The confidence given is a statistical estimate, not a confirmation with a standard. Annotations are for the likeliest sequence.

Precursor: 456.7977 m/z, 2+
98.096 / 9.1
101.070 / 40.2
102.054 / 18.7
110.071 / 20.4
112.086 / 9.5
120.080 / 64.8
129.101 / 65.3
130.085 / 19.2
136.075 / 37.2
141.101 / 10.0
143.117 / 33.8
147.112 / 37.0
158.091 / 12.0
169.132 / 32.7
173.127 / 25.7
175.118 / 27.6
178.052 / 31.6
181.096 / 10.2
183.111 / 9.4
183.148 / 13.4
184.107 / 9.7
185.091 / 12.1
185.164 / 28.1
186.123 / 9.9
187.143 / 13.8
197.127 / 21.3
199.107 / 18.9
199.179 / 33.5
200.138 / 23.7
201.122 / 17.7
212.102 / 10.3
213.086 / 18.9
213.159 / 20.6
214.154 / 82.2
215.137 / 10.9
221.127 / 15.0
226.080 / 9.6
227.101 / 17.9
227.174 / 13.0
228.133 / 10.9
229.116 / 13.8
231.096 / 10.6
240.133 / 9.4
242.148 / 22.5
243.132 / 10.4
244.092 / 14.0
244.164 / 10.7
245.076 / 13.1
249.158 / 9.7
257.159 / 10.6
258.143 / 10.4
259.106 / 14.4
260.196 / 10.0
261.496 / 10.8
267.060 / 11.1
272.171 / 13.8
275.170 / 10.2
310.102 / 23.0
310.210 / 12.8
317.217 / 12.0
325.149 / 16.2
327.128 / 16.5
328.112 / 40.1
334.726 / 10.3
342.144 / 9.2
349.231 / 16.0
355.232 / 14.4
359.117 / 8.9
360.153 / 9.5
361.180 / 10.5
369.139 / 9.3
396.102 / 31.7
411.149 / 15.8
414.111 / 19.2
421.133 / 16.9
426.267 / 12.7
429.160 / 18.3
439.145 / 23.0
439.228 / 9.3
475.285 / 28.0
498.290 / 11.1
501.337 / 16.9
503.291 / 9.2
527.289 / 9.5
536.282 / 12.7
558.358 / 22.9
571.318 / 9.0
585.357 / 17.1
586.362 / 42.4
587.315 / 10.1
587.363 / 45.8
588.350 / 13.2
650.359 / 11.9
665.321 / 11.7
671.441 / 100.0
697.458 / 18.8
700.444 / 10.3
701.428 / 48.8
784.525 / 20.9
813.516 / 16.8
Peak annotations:
101.070 → a1
129.101 → y1-H2O
130.085 → y1-NH3
147.112 → y1
214.154 → a2
242.148 → b2
257.159 → y2-H2O
258.143 → y2-NH3
275.170 → y2
355.232 → b3
558.358 → y5
671.441 → y6
784.525 → y7
Assignment: QILLAVQK
Match confidence: less likely, 30%
Other possibilities: (+57.02)-ALLIQAVK - less likely, 30%; something else - about even, 40%
The fragments do not clearly separate these candidates.
Neutral mass: 911.581 Da

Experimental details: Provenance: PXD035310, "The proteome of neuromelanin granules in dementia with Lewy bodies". Source species: Homo sapiens. Cleaved with trypsin. Tandem mass spectra were obtained on Orbitrap Fusion Lumos by means of HCD fragmentation.